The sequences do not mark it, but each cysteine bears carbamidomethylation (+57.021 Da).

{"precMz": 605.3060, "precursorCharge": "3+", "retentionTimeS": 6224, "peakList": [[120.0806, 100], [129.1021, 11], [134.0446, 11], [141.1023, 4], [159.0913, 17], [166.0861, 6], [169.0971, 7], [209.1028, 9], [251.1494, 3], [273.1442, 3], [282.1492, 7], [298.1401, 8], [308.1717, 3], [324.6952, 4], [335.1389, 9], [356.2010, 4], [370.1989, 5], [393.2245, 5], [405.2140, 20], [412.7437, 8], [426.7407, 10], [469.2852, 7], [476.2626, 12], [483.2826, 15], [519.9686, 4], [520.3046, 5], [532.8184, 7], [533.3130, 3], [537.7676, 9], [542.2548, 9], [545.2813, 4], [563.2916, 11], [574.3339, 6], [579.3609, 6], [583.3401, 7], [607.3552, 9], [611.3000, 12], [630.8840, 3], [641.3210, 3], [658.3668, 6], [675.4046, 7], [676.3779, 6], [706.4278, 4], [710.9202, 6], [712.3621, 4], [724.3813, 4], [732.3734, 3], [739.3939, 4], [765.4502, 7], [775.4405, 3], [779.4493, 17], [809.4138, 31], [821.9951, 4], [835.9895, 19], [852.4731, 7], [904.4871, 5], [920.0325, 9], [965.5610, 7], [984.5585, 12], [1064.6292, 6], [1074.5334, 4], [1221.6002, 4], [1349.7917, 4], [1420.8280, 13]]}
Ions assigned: 166.0861 = y1, 732.3734 = b6, 1074.5334 = b9, 537.7676 = b9++, 1221.6002 = b10, 611.3000 = b10++, 169.0971 = b2-NH3, 120.0806 = imm. F, 159.0913 = imm. W
Sequence: KGRFQDNLDFIQWF (confidence 90%)
Mods: none; Molecular formula: C86H120N22O22; Matched intensity: 28%; Cleavages seen: 4 of 13; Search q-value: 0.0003; Protein's organism: Homo sapiens; Measured neutral mass: 1812.896 Da; Order taken from the database: K1-D6, N7-D9, I11-W13
Probably co-isolated: KLLSHCLLVTLAAHLPAEFTPAVHASLD/5 at m/z 605.73, with 134.0446 = y1, 542.2548 = y5, 579.3609 = b5, 641.3210 = y6, 712.3621 = y7, 739.3939 = b6, 809.4138 = y8, 852.4731 = b7, 965.5610 = b8, 1064.6292 = b9, 1349.7917 = b12, 1420.8280 = b13

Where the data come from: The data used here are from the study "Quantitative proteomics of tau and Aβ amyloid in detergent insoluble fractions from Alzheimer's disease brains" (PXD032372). The sample derives from Homo sapiens. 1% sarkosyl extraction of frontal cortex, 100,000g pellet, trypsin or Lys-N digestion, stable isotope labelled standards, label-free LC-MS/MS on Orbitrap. Recorded for this sample: material: frontal cortex; clinical group: Alzheimer's disease. Enzyme: Lys-N. Fragmentation by HCD; spectra measured on Orbitrap Eclipse.